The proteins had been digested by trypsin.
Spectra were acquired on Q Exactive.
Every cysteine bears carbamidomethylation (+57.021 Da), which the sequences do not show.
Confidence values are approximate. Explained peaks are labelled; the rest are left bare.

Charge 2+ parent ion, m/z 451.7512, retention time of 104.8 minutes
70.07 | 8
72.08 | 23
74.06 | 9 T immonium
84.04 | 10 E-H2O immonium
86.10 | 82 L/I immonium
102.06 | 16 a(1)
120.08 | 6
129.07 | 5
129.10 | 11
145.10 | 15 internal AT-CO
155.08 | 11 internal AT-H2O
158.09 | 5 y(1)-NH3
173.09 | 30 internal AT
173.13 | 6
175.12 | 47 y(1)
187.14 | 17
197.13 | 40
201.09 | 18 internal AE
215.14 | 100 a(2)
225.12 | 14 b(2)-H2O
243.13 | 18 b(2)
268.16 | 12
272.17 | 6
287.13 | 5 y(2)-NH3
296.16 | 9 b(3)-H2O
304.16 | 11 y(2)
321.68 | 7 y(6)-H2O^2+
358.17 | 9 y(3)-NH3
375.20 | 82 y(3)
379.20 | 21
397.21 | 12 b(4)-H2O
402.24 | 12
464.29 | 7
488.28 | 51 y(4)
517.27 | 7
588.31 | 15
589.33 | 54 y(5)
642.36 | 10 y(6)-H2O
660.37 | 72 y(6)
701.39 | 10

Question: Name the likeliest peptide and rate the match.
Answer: ELATIAER (0.99)

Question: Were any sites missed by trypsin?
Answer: Count: 0.